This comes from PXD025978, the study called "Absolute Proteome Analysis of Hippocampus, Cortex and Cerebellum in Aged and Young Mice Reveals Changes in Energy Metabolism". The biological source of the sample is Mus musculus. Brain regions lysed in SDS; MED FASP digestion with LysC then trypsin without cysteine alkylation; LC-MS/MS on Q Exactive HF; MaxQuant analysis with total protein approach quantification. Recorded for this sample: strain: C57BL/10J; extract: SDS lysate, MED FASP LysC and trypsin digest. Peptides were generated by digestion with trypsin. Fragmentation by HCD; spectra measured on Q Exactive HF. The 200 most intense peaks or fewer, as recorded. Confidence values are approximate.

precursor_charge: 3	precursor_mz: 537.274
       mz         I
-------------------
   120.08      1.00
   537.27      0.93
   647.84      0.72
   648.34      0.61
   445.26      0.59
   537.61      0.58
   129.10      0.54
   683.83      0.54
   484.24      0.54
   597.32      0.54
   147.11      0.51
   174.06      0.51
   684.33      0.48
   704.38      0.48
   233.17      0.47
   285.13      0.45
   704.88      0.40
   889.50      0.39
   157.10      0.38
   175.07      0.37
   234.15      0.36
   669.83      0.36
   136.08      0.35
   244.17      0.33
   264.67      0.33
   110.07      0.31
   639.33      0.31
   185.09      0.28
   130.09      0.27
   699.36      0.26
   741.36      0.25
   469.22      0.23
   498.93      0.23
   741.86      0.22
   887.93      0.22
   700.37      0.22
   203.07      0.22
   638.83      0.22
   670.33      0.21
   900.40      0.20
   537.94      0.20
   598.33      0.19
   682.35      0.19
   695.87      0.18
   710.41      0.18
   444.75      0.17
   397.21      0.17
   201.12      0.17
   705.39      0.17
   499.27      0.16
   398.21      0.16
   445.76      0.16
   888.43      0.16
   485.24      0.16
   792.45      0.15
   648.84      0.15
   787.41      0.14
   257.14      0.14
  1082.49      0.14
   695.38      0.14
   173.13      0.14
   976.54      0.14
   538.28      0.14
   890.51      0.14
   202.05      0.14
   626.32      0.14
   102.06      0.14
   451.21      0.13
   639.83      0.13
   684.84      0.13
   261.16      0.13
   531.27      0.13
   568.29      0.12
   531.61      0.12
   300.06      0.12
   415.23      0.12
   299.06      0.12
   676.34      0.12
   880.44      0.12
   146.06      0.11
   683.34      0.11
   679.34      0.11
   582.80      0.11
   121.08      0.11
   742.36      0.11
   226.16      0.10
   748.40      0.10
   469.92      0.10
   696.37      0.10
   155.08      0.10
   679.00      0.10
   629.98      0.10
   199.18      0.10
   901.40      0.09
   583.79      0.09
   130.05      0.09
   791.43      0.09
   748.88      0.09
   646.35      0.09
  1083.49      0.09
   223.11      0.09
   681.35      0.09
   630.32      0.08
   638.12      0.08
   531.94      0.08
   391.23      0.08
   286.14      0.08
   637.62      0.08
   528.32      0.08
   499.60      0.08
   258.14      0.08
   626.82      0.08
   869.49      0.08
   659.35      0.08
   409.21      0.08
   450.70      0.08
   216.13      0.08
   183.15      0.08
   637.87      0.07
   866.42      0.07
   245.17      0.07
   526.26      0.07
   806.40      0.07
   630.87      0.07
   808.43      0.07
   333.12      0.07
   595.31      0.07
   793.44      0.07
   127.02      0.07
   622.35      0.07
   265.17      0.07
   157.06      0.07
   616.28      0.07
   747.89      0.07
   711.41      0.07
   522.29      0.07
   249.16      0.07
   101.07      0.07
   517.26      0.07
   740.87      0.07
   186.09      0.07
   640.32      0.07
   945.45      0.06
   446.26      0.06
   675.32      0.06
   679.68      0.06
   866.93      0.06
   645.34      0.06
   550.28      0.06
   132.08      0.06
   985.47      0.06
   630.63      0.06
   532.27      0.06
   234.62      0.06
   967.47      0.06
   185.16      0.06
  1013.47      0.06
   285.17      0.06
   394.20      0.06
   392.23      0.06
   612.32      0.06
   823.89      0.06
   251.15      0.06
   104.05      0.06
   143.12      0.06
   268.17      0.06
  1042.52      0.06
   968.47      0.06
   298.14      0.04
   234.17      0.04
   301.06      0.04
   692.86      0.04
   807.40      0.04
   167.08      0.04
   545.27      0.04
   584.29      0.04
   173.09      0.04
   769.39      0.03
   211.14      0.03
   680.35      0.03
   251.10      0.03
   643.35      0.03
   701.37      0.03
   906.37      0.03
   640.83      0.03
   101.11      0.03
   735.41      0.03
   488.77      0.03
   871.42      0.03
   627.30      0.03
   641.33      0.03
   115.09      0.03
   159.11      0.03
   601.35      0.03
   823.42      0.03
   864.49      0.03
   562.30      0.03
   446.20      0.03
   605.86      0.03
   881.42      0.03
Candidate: HFPSVNW[+31.9898]LISYSK
Match probability: 0.90
Mods: dioxidation on W7
Theoretical neutral mass: 1608.7936 Da
Protein: V-type proton ATPase catalytic subunit A (Atp6v1a, P50516)
Location: 444-456
Species: Mus musculus
Observed mass: 1608.800 Da
Annotation: 101.11 [immonium K], 110.07 [immonium H], 120.08 [immonium F], 121.08 [immonium F isotope], 129.10 [y1-H2O], 130.09 [y1-NH3], 136.08 [immonium Y], 147.11 [y1], 216.13 [y2-H2O], 234.15 [y2], 257.14 [a2], 285.13 [b2], 286.14 [b2 isotope], 397.21 [y3], 450.70 [b7++], 451.21 [b4-H2O], 469.22 [b4], 484.24 [y4], 485.24 [y4 isotope], 531.27 [precursor-H2O+++], 531.61 [precursor-H2O+++ isotope], 531.94 [precursor-H2O+++ 2nd isotope], 532.27 [precursor-H2O+++ 3rd isotope], 537.27 [precursor+++], 537.61 [precursor+++ isotope], 537.94 [precursor+++ 2nd isotope], 538.28 [precursor+++ 3rd isotope], 545.27 [internal VNW[+31.9898]L], 550.28 [b5-H2O], 562.30 [y9-H2O++], 568.29 [b5], 597.32 [y5], 598.33 [y5 isotope], 710.41 [y6], 711.41 [y6 isotope], 900.40 [b7], 901.40 [b7 isotope], 1042.52 [y8]